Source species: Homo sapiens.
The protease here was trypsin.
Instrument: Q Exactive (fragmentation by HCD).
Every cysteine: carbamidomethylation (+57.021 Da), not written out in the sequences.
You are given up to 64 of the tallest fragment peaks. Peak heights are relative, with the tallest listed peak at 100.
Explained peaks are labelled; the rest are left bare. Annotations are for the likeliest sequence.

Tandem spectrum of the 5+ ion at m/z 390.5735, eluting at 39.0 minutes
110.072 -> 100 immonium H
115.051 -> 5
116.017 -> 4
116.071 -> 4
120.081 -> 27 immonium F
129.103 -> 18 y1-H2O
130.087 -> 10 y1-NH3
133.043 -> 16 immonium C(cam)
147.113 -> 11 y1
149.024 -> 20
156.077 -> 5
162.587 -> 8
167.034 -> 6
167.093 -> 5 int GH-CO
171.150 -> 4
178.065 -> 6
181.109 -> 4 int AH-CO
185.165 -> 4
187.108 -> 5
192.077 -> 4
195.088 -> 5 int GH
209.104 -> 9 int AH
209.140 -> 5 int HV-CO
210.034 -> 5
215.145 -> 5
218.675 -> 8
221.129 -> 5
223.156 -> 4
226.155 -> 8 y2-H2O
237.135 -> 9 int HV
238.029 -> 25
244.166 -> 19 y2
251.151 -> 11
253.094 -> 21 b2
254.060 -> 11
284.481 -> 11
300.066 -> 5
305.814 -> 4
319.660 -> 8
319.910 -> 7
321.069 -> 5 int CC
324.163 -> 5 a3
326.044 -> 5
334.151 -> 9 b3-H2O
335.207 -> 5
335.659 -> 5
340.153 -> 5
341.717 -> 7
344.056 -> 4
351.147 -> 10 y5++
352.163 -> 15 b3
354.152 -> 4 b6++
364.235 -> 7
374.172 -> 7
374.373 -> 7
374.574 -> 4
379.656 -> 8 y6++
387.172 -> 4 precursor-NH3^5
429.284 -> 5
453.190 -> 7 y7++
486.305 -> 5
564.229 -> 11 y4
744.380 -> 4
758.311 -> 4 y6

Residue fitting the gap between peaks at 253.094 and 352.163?
The step is 99.069; valine (V) has residue mass 99.068 and matches it.

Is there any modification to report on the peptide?
Yes, list oxidation on M4.

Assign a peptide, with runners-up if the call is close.
HDVM[+15.9949]AHVHTFGHCCPK [99%]